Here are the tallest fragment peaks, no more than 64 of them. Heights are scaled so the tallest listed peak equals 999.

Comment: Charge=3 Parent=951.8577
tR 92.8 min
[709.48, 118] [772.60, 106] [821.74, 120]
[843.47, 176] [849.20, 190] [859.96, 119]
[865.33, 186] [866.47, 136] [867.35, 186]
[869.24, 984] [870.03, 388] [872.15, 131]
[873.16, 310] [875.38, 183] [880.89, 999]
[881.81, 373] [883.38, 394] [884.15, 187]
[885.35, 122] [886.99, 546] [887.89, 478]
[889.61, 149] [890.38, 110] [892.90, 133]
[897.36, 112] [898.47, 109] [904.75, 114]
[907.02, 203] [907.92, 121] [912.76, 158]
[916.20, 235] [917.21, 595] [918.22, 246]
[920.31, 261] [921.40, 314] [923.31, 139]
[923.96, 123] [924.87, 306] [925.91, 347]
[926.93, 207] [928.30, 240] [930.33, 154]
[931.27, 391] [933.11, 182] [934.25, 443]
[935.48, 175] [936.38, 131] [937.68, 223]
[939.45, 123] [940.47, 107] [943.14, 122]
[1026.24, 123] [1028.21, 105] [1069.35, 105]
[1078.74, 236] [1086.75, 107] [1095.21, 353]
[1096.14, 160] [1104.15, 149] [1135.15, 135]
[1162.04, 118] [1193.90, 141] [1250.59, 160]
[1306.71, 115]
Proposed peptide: AAISNKITSC[Carbamidomethyl]IFQLLQEAGIKTAFTK
Match confidence: high, 90%
Chemical formula: C128H213N33O38S
Calculated mass: 2852.5470 Da
Precursor error: +1.5 ppm
Neutral mass: 2852.551 Da
Order not fixed by the main ion series: A1-I7, S9-A18, G19-K26
Explained peaks: 865.33 = y8, 1028.21 = y18^2+, 1078.74 = y19^2+, 904.75 = y16^2+ or y24^3+, 1135.15 = y20^2+ or b21-H2O^2+, 1306.71 = y12 or b12

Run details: Enzymatic digestion was performed using trypsin. Fragmentation method: CID. Fragment tolerance: 0.5 m/z.